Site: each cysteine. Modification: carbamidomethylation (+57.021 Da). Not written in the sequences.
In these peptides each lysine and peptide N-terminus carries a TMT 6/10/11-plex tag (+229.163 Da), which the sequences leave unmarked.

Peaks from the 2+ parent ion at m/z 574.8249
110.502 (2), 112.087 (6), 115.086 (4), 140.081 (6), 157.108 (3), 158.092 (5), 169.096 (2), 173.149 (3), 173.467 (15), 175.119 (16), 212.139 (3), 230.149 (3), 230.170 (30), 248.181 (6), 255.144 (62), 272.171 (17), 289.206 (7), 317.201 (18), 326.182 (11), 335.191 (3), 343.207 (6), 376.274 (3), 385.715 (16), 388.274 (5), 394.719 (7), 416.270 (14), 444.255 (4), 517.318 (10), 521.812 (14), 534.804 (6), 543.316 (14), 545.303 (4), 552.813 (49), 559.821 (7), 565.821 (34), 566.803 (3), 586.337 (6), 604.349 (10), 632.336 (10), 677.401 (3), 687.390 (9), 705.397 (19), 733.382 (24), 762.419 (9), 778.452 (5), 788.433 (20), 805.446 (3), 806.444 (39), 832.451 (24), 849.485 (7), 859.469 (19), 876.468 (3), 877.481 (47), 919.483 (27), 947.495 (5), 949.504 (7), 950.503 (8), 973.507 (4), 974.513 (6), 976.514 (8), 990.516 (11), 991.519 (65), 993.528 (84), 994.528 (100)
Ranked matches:
1. SVTSTTAPR: 99%
Precursor mass error: -4.1 ppm; Backbone bonds with an ion: 8 of 8; From protein: non-specific serine/threonine protein kinase (CTHT_0051200, G0SDB6); Protein positions: 849-857; Order not shown by the fragments: none
Fragment ions: 112.087 -> R-NH3 immonium; 157.108 -> y1-H2O; 158.092 -> y1-NH3; 169.096 -> internal-AP; 175.119 -> y1; 230.170 -> cleaved tag; 255.144 -> y2-NH3; 272.171 -> y2; 289.206 -> a1; 317.201 -> b1; 326.182 -> y3-NH3; 343.207 -> y3; 388.274 -> a2; 416.270 -> b2; 444.255 -> y4; 517.318 -> b3; 545.303 -> y5; 565.821 -> parent-H2O^2+; 586.337 -> b4-H2O; 604.349 -> b4; 632.336 -> y6; 677.401 -> a5; 687.390 -> b5-H2O; 705.397 -> b5; 733.382 -> y7; 778.452 -> a6; 788.433 -> b6-H2O; 806.444 -> b6; 832.451 -> y8; 849.485 -> a7; 859.469 -> b7-H2O; 877.481 -> b7

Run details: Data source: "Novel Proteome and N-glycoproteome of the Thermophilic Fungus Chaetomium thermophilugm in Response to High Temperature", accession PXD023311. Sample species: Thermochaetoides thermophila. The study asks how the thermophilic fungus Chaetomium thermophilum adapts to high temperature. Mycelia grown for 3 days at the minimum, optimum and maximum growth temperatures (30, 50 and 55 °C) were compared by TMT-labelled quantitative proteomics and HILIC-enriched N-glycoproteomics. Recorded for this sample: strain: CGMCC 3.17990; material: mycelium; medium: CCM medium; time: 3 days growth; temperature: 30, 50 and 55 °C mixed in one TMT set; fraction: 11. The enzyme used for digestion was trypsin. Instrument: Q Exactive Plus; fragmentation: HCD.